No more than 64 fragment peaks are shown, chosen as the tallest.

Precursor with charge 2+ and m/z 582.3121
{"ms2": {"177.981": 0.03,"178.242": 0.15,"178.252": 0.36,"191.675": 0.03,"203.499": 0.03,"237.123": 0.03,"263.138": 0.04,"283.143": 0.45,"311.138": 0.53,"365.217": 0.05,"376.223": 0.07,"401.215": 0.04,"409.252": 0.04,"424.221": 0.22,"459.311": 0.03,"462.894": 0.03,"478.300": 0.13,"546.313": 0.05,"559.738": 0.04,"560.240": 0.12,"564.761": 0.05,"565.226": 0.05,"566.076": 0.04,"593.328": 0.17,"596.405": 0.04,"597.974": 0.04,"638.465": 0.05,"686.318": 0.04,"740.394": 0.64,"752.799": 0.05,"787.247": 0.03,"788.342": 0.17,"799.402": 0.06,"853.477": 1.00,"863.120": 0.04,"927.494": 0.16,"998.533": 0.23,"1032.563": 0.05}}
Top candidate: FYLFDLKAF (prob. 0.99)
Calculated mass: 1162.6063 Da
Error: +2.9 ppm
Backbone bonds with an ion: 7 of 8
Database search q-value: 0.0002
Species: Homo sapiens
Peak assignments: 237.12 is y2, 283.14 is a2, 311.14 is b2, 365.22 is y3, 424.22 is b3, 478.30 is y4, 593.33 is y5, 686.32 is b5, 740.39 is y6, 799.40 is b6, 853.48 is y7, 927.49 is b7, 998.53 is b8

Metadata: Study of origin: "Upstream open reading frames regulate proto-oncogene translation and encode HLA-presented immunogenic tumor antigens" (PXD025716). The sample was prepared from Homo sapiens. Experimental condition: material: CD34-enriched hematopoietic progenitor cells from mobilized blood; clinical group: benign (no hematological malignancy); extract: HLA class I peptides (W6/32 immunoaffinity); method: nano-LC-MS/MS, Orbitrap Fusion Lumos, CID, positive. No digest: the peptides were measured without adding a protease. Fragmented using CID.